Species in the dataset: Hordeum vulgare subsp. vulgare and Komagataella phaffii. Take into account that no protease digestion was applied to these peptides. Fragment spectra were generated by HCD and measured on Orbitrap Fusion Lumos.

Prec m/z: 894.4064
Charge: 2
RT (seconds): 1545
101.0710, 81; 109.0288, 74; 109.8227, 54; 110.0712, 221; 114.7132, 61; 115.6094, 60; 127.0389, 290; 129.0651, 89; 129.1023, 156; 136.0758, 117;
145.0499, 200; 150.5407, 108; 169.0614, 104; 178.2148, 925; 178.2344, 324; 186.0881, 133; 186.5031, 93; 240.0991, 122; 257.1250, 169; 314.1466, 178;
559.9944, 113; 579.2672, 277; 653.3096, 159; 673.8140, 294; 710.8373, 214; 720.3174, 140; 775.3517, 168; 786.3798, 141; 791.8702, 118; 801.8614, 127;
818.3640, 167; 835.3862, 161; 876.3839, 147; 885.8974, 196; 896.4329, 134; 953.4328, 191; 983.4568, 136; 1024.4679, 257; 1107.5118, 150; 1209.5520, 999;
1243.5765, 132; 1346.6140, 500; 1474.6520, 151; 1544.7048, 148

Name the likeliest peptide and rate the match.
1. GQQQHGQATNRVDEYG (confidence 99%)

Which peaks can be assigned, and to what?
y8 953.43, y9 1024.47, y11 1209.55, y12 1346.61, y12++ 673.81, y13 1474.65, y14++ 801.86, b2 186.09, b3 314.15, b5 579.27, b8 835.39, b13++ 710.84, b14++ 775.35, y6-H2O 720.32, b2-NH3 169.06, b8-NH3 818.36, prec-NH3++ 885.90, int(QQ) 257.13, imm(Q) 101.07, imm(H) 110.07, imm(Y) 136.08

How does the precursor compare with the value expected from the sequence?
A theoretical m/z of 894.4064 puts the error at 0.0 ppm.

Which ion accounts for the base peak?
The m/z 1209.5520 peak is y11, meaning the last 11 residues (GQATNRVDEYG), charge 1+.

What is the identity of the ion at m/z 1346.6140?
The peak at m/z 1346.6140 is the ion y12, which here means the last 12 residues (HGQATNRVDEYG), charge 1+.